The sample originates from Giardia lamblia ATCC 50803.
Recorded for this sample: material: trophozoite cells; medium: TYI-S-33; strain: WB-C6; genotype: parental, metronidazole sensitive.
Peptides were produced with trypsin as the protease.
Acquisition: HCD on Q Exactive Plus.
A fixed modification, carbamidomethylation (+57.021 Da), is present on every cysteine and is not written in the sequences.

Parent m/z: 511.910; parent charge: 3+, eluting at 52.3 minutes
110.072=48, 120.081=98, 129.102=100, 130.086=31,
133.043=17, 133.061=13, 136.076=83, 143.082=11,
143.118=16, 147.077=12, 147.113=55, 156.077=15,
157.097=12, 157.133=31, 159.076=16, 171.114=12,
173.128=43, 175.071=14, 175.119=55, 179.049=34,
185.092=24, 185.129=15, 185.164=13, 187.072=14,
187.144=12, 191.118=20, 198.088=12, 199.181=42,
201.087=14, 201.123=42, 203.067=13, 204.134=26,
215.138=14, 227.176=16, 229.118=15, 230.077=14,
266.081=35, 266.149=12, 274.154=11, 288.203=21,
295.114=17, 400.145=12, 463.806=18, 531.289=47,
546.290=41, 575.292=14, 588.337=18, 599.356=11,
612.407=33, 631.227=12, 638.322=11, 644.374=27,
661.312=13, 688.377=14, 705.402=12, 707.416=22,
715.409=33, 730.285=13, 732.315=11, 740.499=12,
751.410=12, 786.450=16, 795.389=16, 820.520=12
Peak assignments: y_1 175.12, y_2 288.20, y_4 531.29, y_4²⁺ 266.15, y_5 644.37, y_6 715.41, y_7 786.45, b_2 230.08
Candidates:
#1 NDSSQDTAALNELR, probability 90%
Mods: none; Calculated mass: 1532.7067 Da; Backbone bonds with an ion: 7 of 13; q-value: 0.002; Protein: Coiled-coil protein (GL50803_00113677, A0A644F1V6); Stretches of unproven order: N1-D2, S3-T7, N11-E12